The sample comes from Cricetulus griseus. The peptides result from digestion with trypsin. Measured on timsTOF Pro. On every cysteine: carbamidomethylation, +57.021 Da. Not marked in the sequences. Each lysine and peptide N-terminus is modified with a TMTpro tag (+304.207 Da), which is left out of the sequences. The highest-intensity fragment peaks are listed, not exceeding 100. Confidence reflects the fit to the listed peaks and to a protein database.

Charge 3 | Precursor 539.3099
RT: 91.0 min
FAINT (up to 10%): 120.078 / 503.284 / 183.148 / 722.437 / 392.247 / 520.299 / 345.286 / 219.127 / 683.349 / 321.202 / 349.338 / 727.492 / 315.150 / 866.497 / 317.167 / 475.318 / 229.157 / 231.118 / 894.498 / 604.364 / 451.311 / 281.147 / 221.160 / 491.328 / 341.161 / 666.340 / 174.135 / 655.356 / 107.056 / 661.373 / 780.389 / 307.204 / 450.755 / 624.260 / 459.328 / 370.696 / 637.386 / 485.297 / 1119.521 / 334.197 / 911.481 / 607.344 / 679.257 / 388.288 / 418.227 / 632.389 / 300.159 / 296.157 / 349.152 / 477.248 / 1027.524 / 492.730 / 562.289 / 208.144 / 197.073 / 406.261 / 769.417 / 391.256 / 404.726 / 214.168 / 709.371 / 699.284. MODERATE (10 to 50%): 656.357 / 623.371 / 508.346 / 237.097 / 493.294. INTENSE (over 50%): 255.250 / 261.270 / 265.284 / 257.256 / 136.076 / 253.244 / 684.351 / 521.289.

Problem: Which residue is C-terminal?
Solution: Lysine, written K.

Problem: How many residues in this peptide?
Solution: Length: 9 residues.

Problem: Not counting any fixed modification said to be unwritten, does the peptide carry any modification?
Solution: None to report.

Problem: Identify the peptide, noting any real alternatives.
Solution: SEYPIVDGK
Confidence: 98%

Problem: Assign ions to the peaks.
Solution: 451.31 y1 | 508.35 y2 | 623.37 y3 | 722.44 y4 | 392.25 b1 | 521.29 b2 | 684.35 b3 | 894.50 b5 | 503.28 b2-18 | 666.34 b3-18 | 493.29 a2 | 656.36 a3 | 866.50 a5 | 136.08 Y immonium